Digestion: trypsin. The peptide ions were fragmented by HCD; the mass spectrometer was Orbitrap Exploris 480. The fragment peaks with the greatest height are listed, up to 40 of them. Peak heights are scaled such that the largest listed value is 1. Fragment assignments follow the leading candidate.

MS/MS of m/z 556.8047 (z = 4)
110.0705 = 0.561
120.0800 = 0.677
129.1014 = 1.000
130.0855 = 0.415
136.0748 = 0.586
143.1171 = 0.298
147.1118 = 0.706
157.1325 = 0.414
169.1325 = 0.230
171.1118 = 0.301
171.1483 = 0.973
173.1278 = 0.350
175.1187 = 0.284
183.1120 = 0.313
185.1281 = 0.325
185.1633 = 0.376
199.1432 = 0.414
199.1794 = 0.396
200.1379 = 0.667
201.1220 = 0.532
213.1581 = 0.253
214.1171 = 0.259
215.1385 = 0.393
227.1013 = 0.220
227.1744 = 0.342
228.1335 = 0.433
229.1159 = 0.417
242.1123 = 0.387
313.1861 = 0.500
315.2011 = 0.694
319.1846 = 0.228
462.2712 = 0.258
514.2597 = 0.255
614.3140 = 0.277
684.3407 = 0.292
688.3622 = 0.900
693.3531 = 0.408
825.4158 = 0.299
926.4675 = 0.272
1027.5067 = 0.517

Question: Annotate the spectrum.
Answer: 147.11 [y1], 315.20 [y3], 462.27 [y4], 688.36 [y6], 825.42 [y7], 926.47 [y8], 1027.51 [y9], 514.26 [y9^2+], 614.31 [y11^2+], 693.35 [y13^2+], 199.14 [b2], 313.19 [b3], 129.10 [y1-H2O], 130.09 [y1-NH3], 200.14 [y2-H2O], 201.12 [y2-NH3], 684.34 [y13-H2O^2+], 171.15 [a2], 143.12 [internal LG-CO], 157.13 [internal AI-CO], 171.11 [internal LG], 185.13 [internal AI], 214.12 [internal VN], 227.10 [internal PE], 228.13 [internal NL], 110.07 [imm H], 120.08 [imm F]

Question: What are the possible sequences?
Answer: VVNLGATAIGTTVTTHPEFPAK [99%]

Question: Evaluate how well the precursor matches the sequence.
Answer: That is an error of -0.1 ppm, since the calculated m/z is 556.8048.

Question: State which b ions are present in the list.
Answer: b2 and b3.

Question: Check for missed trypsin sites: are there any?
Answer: None were missed.